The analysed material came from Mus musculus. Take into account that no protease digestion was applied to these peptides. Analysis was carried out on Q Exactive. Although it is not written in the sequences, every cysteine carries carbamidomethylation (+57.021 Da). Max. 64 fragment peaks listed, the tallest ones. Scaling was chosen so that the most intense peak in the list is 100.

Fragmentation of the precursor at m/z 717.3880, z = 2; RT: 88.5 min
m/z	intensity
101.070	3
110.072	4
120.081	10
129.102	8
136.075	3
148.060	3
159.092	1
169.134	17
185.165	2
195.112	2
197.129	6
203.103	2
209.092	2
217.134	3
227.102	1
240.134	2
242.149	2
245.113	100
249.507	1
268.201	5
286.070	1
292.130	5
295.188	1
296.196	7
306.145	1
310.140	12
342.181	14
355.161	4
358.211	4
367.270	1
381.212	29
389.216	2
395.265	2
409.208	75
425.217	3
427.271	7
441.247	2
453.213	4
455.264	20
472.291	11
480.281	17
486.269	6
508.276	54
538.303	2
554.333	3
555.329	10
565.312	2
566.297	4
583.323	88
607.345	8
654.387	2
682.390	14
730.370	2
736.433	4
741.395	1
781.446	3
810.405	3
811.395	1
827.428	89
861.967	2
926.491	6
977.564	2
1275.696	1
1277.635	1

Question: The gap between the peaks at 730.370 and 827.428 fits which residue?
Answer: Gap of 97.058 observed, consistent with residue mass 97.053 for proline (P).

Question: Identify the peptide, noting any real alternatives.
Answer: (pyro)-QTPVVVPPFLQPE - 0.99

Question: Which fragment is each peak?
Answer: Imm-Q at 101.070, Imm-F at 120.081, y1 at 148.060, internal-PV-CO at 169.134, internal-PP at 195.112, internal-PV at 197.129, y2-H2O at 227.102, internal-LQ at 242.149, y2 at 245.113, b3-H2O at 292.130, internal-PVV at 296.196, b3 at 310.140, internal-PPF at 342.181, y3-H2O at 355.161, internal-PFL at 358.211, a4 at 381.212, internal-FLQ at 389.216, internal-PVVV at 395.265, b4 at 409.208, internal-VPPF at 441.247, internal-PPFL at 455.264, a5 at 480.281, internal-PFLQ at 486.269, b5 at 508.276, internal-PPFLQ at 583.323, b6 at 607.345, y6 at 730.370, y7-NH3 at 810.405, y7 at 827.428, y8 at 926.491

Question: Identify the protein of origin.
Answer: Beta-casein (CSN2, P02666, Bos taurus), residues 94 to 106.

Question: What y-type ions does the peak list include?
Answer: y1, y2, y6, y7 and y8.